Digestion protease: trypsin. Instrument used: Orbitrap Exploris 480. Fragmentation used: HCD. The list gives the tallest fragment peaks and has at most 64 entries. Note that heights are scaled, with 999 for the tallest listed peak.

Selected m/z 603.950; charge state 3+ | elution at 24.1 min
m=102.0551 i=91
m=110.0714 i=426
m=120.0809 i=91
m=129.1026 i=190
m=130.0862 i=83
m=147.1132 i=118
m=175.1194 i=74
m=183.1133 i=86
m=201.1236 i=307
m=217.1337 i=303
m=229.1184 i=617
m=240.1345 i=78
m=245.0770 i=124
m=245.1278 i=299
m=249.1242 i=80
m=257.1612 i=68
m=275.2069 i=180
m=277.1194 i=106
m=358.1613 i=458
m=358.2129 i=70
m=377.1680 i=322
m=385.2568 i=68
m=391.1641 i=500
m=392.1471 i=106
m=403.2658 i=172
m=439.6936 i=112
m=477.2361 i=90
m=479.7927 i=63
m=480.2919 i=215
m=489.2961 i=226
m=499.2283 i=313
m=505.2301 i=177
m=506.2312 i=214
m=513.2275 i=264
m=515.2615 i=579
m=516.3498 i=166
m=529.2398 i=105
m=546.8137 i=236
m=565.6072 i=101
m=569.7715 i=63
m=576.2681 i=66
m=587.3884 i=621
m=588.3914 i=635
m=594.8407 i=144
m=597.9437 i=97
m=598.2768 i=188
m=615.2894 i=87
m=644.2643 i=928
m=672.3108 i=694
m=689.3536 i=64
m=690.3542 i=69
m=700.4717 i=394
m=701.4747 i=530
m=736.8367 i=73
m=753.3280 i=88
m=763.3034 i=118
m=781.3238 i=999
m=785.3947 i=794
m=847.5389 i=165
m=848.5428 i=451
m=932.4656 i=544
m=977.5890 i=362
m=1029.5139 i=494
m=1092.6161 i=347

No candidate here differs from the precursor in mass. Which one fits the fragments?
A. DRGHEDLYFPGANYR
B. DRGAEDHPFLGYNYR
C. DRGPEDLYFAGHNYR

Option B, DRGAEDHPFLGYNYR. For the b and y ions, the match counts are 2 for A, 16 for B and 2 for C.

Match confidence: 99%
Fragment annotation: 175.1194 -> y1, 615.2894 -> y4, 672.3108 -> y5, 785.3947 -> y6, 932.4656 -> y7, 1029.5139 -> y8, 515.2615 -> y8^2+, 565.6072 -> y14^3+, 529.2398 -> b5, 644.2643 -> b6, 781.3238 -> b7, 391.1641 -> b7^2+, 439.6936 -> b8^2+, 513.2275 -> b9^2+, 569.7715 -> b10^2+, 598.2768 -> b11^2+, 736.8367 -> b13^2+, 763.3034 -> b7-H2O, 753.3280 -> a7, 597.9437 -> precursor-H2O^3+, 217.1337 -> internal PF-CO, 245.0770 -> internal ED, 245.1278 -> internal PF, 358.2129 -> internal PFL, 102.0551 -> imm E, 110.0714 -> imm H, 120.0809 -> imm F
Likely co-fragmented peptide: LDEFIAIQKK (2+, m/z 602.85): 147.1132 -> y1, 229.1184 -> b2, 275.2069 -> y2, 358.1613 -> b3, 403.2658 -> y3, 505.2301 -> b4, 516.3498 -> y4, 587.3884 -> y5, 689.3536 -> b6, 700.4717 -> y6, 847.5389 -> y7